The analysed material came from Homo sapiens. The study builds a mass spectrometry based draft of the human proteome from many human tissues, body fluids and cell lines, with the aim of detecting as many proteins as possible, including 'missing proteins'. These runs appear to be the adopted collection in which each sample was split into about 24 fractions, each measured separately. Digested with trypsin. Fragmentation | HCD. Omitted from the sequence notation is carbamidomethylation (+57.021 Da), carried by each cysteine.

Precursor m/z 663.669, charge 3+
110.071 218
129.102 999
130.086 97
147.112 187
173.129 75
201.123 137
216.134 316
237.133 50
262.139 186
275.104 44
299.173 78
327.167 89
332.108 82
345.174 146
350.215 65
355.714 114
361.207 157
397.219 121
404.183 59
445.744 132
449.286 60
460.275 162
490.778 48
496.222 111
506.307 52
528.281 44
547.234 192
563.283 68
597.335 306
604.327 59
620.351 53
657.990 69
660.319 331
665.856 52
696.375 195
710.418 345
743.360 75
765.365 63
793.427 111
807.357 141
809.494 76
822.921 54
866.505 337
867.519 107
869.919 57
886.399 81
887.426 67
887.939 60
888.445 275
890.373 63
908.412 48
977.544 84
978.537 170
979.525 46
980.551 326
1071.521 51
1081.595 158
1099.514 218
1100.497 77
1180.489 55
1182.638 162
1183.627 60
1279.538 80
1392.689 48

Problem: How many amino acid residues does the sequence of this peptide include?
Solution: Residues: 18.

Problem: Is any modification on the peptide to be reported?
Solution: Yes, the peptide is modified: oxidation on M7.

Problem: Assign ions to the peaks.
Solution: y1 +K at 147.112, y2 +D at 262.139, y3 +V at 361.207, y4 +V at 460.275, y5 +H at 597.335, y5++ at 299.173, y6 +I at 710.418, y6++ at 355.714, y7 +V at 809.494, y8 +G at 866.505, y9 +N at 980.551, y9++ at 490.778, y10 +T at 1081.595, y11 +T at 1182.638, y15++ at 822.921, y16++ +E at 887.426, b2 +SK at 216.134, b3 +E at 345.174, b5 +SD at 547.234, b6 +I at 660.319, b7 +M[Oxidation] at 807.357, b7++ at 404.183, b8 +T at 908.412, b14++ at 765.365, y1-H2O at 129.102, y1-NH3 at 130.086, b3-H2O at 327.167, b7-CH4SO at 743.360, b9-H2O++ at 496.222, precursor-NH3+++ at 657.990, internal HV at 237.133, internal ESD at 332.108, internal VIH at 350.215, internal VIHV at 449.286, immonium H at 110.071

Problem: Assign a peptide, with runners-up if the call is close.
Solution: SKESDIM[Oxidation]TTNGVIHVVDK
Chance of being right: 99%

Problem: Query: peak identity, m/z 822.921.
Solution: The annotation at m/z 822.921 is y15++, which stands for the last 15 residues (SDIMTTNGVIHVVDK), charge 2+.

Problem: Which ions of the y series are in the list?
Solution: y1, y2, y3, y4, y5, y6, y7, y8, y9, y10, y11, y15 and y16.

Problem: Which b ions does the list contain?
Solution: b2, b3, b5, b6, b7, b8 and b14.

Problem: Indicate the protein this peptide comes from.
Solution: Periostin (POSTN, Q15063), residues 609 to 626.